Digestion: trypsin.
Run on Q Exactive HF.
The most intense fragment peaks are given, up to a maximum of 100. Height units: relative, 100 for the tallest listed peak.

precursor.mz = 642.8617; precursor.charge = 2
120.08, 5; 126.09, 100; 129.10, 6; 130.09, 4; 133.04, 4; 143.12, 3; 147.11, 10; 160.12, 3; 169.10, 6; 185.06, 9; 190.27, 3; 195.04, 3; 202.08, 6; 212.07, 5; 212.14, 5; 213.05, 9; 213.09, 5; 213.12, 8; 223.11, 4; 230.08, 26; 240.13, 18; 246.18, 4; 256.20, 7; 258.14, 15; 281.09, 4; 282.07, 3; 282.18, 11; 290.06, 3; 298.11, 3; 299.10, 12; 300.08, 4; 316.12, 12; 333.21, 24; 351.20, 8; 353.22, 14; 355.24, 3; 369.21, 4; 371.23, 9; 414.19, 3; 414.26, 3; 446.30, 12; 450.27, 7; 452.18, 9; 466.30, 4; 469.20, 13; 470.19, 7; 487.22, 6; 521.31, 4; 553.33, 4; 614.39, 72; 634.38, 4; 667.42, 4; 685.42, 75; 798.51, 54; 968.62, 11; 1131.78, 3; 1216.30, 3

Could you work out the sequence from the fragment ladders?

The precursor, m/z 642.8617 with charge state 2+, has neutral mass 1283.709 Da.

y ladder, starting at 19.018 for water plus a proton, read from the C-terminus:
y1 147.11: +128.09 = K
y2 246.18: +99.07 = V
y3 333.21: +87.03 = S
y4 446.30: +113.09 = L/I
y6 614.39: +168.09 = maybe A + P; order not shown
y7 685.42: +71.03 = A
y8 798.51: +113.09 = L/I
y? 968.62: +170.11 = maybe A + V, or G + L/I; order not shown
Last y ion to MH+: 316.10 = an open gap

From the N-terminus, the b series, with one proton (1.007) as its origin:
b2 230.08: +229.07 = maybe D + N; order not shown
b4 487.22: +257.14 = maybe E + K, or R + T; order not shown

Joining the ladders at b 230.08 and y 968.62: 87.02 = S

Together the steps give [gap 229.07]S[gap 170.11]LA[gap 168.09]LSVK, with each open stretch written as its mass. Each L may be isoleucine.

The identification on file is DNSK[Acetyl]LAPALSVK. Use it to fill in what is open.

Gap 229.07 -> DN (229.070)
Gap 170.11 -> K[Acetyl] (170.106)
Gap 168.09 -> PA (168.090)
Its calculated mass is 1283.709 Da, and the precursor gives 1283.709.

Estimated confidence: 0.99
Explained peaks: 147.11 y1; 246.18 y2; 333.21 y3; 446.30 y4; 614.39 y6; 685.42 y7; 798.51 y8; 968.62 y9; 230.08 b2; 487.22 b4; 129.10 y1-H2O; 130.09 y1-NH3; 667.42 y7-H2O; 212.07 b2-H2O; 213.05 b2-NH3; 299.10 b3-H2O; 300.08 b3-NH3; 469.20 b4-H2O; 470.19 b4-NH3; 202.08 a2; 169.10 internal AP; 240.13 internal APA; 258.14 internal SK[Acetyl]; 282.18 internal LAP; 353.22 internal LAPA; 355.24 internal K[Acetyl]LA; 369.21 internal PALS; 371.23 internal SK[Acetyl]L; 126.09 imm. K(ac)-NH3; 143.12 imm. K(ac)